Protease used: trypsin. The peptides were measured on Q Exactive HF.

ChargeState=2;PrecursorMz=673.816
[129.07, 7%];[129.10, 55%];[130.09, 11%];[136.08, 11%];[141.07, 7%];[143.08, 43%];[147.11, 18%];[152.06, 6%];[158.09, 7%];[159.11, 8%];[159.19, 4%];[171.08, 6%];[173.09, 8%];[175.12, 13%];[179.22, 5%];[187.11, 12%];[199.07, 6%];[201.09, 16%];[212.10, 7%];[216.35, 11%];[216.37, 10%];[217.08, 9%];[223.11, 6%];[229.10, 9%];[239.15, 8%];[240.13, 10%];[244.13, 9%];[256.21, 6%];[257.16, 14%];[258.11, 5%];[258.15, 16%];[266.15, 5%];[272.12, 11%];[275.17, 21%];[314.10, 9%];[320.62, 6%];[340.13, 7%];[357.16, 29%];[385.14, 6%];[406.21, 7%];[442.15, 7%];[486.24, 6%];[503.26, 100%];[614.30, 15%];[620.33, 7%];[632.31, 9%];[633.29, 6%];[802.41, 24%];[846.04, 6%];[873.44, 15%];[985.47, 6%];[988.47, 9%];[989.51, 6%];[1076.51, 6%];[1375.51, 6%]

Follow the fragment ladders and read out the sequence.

The neutral mass is 1345.617 Da for the 2+ precursor at m/z 673.816.

Starting from water plus a proton (19.018), the y series reads from the C-terminus:
y1 147.11: +128.09 = K
y2 275.17: +128.06 = Q
y3 406.21: +131.04 = M
y4 503.26: +97.05 = P
y5 632.31: +129.05 = E
y7 802.41: +170.10 = perhaps A + V, or G + L/I (order unknown)
y8 873.44: +71.03 = A
y9 988.47: +115.03 = D
The last y ion falls 358.15 short of MH+, which corresponds to an open gap

b-ion series, N-terminus onward, starting at 1.007 (a proton):
b2 143.08: +142.07 = a gap consistent with A + A
b3 272.12: +129.04 = E

Given the precursor mass, the b ion at 272.12 and the y ion at 988.47 break bonds that are 87.04 apart: S

These singly charged ions give only part of the sequence: {142.07}ESDA{170.10}EPMQK.

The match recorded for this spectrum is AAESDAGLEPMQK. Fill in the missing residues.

142.07: AA, 142.074 by calculation
170.10: GL, 170.106 by calculation
The peptide's calculated mass is 1345.618 Da.

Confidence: 0.99
Interpreted peaks:
int AG	129.07
y1-H2O	129.10
y1-NH3	130.09
b2	143.08
y1	147.11
int AE-CO	173.09
int ES-H2O	199.07
int AE	201.09
int ES	217.08
int PM	229.10
a3	244.13
y2-H2O	257.16
y2-NH3	258.15
b3	272.12
y2	275.17
int PMQ	357.16
y3	406.21
y4-NH3	486.24
y4	503.26
y5-H2O	614.30
y5	632.31
y7	802.41
y8	873.44
y9	988.47